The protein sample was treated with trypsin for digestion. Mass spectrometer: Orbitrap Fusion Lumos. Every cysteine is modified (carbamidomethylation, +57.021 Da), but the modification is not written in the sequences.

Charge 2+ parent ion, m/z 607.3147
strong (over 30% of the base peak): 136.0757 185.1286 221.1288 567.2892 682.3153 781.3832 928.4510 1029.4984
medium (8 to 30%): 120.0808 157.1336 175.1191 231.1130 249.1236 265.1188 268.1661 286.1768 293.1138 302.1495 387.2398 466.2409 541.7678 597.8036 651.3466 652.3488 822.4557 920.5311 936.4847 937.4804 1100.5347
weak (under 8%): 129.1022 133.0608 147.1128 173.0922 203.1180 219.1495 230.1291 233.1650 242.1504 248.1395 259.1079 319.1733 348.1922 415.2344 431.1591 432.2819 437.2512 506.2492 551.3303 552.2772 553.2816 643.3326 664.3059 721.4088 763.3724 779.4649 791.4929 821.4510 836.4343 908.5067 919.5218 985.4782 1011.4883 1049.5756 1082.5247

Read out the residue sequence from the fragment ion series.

Since the precursor at m/z 607.3147 has charge 2+, its neutral mass is 1212.615 Da.

The y ladder begins at 19.018 (water plus a proton) and is read from the C-terminus:
y1 175.1191: +156.1013 = R
y3 319.1733: +144.0542 = perhaps G + S (order unknown)
y4 466.2409: +147.0676 = F
y5 567.2892: +101.0483 = T
y6 682.3153: +115.0261 = D
y7 781.3832: +99.0679 = V
y8 928.4510: +147.0678 = F
y9 1029.4984: +101.0474 = T
y10 1100.5347: +71.0363 = A
Mass difference, last y ion to MH+: 113.09 = L/I

b ladder (N-terminus first), start = proton (1.007):
b2 185.1286: +184.1213 = perhaps A + L/I (order unknown)
b3 286.1768: +101.0482 = T

Combined: LATFVDTF[gap 144.0542]R. These steps give only the mass of each gap. L = Leu or Ile.

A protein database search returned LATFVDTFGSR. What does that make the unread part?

144.0542 Da is GS, whose residues add up to 144.053.
Total: 1212.614 Da calculated, 1212.615 Da from the precursor.

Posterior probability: 99%
Ion assignments: y1 175.1191; y3 319.1733; y4 466.2409; y5 567.2892; y6 682.3153; y7 781.3832; y8 928.4510; y9 1029.4984; y10 1100.5347; b2 185.1286; b3 286.1768; y3-17 302.1495; y6-18 664.3059; y7-18 763.3724; y9-18 1011.4883; y9-18(2+) 506.2492; y10-18 1082.5247; y10-18(2+) 541.7678; b3-18 268.1661; b4-18 415.2344; a2 157.1336; internal-AT 173.0922; internal-TF-28 221.1288; internal-TF-18 231.1130; internal-TF 249.1236; internal-TFV 348.1922; immonium F 120.0808